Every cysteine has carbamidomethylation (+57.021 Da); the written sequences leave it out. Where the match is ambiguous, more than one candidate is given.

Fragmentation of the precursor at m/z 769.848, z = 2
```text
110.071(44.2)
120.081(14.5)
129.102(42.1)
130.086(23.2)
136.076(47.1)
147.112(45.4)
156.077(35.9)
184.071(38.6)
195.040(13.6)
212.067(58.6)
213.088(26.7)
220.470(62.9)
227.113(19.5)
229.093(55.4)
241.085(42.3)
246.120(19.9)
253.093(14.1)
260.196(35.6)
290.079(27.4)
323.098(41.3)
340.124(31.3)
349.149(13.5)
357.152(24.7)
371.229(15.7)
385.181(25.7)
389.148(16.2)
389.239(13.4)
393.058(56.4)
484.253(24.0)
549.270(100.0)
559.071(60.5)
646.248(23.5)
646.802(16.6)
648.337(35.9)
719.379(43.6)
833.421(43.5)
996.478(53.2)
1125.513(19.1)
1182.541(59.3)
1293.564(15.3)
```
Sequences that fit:
- NNQGEYNAVCEIK: 99%
Modifications: only the fixed ones; Cleavages seen: 11 of 12; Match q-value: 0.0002; Protein match: 26S proteasome regulatory subunit RPN12, putative (PF3D7_0312300, O77345); Residues: 256-268; Residues the ladder does not order: none
Assigned peaks:
```text
110.071(44.2) unassigned
120.081(14.5) unassigned
129.102(42.1) y1-H2O
130.086(23.2) y1-NH3
136.076(47.1) imm. Y
147.112(45.4) y1
156.077(35.9) unassigned
184.071(38.6) unassigned
195.040(13.6) unassigned
212.067(58.6) b2-NH3
213.088(26.7) unassigned
220.470(62.9) unassigned
227.113(19.5) unassigned
229.093(55.4) b2
241.085(42.3) unassigned
246.120(19.9) unassigned
253.093(14.1) unassigned
260.196(35.6) y2
290.079(27.4) internal-CE
323.098(41.3) unassigned
340.124(31.3) b3-NH3
349.149(13.5) internal-YNA
357.152(24.7) b3
371.229(15.7) y3-H2O
385.181(25.7) unassigned
389.148(16.2) internal-VCE
389.239(13.4) y3
393.058(56.4) unassigned
484.253(24.0) unassigned
549.270(100.0) y4
559.071(60.5) unassigned
646.248(23.5) unassigned
646.802(16.6) y11-H2O^2
648.337(35.9) y5
719.379(43.6) y6
833.421(43.5) y7
996.478(53.2) y8
1125.513(19.1) y9
1182.541(59.3) y10
1293.564(15.3) y11-NH3
```

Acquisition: Sample origin: Plasmodium falciparum 3D7. Peptides were generated by digestion with trypsin. Instrument = Q Exactive HF; fragmentation = HCD.